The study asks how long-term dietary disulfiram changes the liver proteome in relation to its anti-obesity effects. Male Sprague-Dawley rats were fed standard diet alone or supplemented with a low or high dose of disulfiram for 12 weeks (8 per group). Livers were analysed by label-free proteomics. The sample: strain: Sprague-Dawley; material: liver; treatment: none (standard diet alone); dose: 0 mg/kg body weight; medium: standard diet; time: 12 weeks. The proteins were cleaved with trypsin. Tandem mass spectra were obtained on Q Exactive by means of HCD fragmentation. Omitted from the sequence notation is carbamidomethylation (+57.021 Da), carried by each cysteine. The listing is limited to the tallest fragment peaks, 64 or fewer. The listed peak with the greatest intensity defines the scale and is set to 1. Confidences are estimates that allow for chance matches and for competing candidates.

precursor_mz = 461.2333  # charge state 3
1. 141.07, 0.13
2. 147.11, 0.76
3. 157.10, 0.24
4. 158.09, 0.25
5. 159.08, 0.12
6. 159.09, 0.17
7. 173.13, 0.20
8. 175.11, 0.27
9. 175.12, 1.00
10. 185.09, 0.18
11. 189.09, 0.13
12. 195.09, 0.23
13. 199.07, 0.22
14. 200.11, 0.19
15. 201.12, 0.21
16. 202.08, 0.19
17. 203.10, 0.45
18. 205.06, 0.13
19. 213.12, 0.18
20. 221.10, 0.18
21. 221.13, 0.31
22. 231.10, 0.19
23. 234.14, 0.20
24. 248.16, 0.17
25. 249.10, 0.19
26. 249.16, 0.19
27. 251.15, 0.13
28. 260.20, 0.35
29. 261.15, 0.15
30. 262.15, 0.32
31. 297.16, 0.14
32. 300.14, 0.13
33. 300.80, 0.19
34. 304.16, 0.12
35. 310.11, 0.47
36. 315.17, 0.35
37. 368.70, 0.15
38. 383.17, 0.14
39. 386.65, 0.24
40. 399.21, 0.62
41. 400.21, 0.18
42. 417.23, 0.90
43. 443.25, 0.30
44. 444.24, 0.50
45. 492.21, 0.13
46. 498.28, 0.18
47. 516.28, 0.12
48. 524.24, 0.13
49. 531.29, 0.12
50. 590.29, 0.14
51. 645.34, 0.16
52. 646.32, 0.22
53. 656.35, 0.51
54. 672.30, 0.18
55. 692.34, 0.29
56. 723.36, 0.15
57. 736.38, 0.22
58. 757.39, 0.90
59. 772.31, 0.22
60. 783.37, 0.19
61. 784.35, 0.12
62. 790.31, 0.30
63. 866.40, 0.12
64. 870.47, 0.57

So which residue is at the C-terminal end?
Arginine (R).

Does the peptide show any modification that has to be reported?
No modification to report.

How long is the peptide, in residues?
A total of 13 residues.

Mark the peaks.
| m/z | ion |
|---|---|
| 175.12 | y1 +R |
| 262.15 | y2 +S |
| 399.21 | y3 +H |
| 200.11 | y3^2+ |
| 498.28 | y4 +V |
| 656.35 | y6 +GT |
| 757.39 | y7 +T |
| 870.47 | y8 +L |
| 590.29 | y11^2+ +DGH |
| 203.10 | b2 +TT |
| 158.09 | y1-17 |
| 185.09 | b2-18 |
| 866.40 | b9-18 |
| 175.11 | a2 |
| 310.11 | int(DGH) |

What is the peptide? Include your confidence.
- TTDGHLTGTVHSR (confident)